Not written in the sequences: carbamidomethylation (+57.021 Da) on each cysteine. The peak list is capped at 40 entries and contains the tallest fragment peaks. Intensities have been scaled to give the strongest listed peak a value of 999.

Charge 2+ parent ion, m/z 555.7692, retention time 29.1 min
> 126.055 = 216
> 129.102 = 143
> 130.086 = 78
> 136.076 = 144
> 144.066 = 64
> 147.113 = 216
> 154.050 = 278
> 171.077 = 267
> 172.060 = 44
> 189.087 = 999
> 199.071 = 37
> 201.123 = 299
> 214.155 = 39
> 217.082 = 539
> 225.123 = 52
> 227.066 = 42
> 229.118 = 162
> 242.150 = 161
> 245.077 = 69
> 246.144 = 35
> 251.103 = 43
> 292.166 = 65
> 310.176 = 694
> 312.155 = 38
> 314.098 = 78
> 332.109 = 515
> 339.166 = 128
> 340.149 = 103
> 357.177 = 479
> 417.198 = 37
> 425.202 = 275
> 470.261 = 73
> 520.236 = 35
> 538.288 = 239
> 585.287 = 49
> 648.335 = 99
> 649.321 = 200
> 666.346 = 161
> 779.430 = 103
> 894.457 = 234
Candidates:
  SEDIQLDYK (confidence 99%)
Molecular formula: C48H75N11O19
Calculated mass: 1109.5241 Da
Precursor mass error: -0.2 ppm
Share of listed intensity explained: 82%
Observed mass: 1109.524 Da
Residues whose order the peaks leave open: S1-E2
Peaks accounted for: 129.102 y1-18; 130.086 y1-17; 136.076 Y immonium; 147.113 y1; 189.087 a2; 199.071 b2-18; 201.123 int(DI-28); 214.155 int(IQ-28); 217.082 b2; 227.066 int(ED-18); 229.118 int(DI); 242.150 int(IQ); 245.077 int(ED); 292.166 y2-18; 310.176 y2; 314.098 b3-18; 332.109 b3; 357.177 int(DIQ); 425.202 y3; 470.261 int(DIQL); 538.288 y4; 648.335 y5-18; 649.321 y5-17; 666.346 y5; 779.430 y6; 894.457 y7

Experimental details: Sample conditions: run type: standard. Fragmented by HCD. The sample consists of synthetic peptides.